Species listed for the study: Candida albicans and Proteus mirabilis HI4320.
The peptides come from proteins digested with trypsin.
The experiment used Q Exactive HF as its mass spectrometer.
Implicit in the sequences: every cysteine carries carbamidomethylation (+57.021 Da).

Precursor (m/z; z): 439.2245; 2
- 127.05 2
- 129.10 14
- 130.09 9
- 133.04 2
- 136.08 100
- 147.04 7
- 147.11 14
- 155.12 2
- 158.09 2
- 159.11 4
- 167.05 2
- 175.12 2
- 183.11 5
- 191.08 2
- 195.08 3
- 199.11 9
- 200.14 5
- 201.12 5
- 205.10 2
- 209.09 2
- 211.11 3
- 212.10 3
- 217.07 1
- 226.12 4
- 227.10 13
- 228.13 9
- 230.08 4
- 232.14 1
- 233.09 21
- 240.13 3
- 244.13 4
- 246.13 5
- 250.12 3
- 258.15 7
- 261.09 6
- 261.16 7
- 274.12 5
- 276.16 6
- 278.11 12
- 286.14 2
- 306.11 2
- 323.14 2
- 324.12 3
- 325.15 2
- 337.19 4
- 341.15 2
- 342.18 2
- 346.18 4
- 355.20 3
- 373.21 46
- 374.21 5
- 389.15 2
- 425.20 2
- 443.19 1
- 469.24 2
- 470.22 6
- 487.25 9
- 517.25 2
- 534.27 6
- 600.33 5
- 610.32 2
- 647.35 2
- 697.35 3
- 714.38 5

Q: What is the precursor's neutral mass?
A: Computed: 876.434 Da. Method: (m/z − 1.00728) × 2.

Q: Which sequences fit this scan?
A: YNINPEK
Confidence in the match: almost certain, 99%

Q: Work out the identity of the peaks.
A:
y(1)-H2O 129.10
y(1)-NH3 130.09
imm Y 136.08
y(1) 147.11
int PE-CO 199.11
int NI-CO 200.14
int PE-H2O 209.09
int NP 212.10
int PE 227.10
int NI 228.13
y(4)++ 244.13
a(2) 250.12
y(2)-H2O 258.15
b(2)-NH3 261.09
y(2) 276.16
b(2) 278.11
int NPE-H2O 323.14
int NPE 341.15
y(3)-H2O 355.20
y(3) 373.21
y(4)-H2O 469.24
y(4)-NH3 470.22
y(4) 487.25
y(5) 600.33
y(6)-NH3 697.35
y(6) 714.38

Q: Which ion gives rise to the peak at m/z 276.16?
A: The annotation at m/z 276.16 is y(2), which stands for the last 2 residues (EK), charge 1+.

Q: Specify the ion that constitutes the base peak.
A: What appears at m/z 136.08 is imm Y, namely the immonium ion of tyrosine.

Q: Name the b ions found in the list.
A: b2.

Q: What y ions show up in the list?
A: y1, y2, y3, y4, y5 and y6.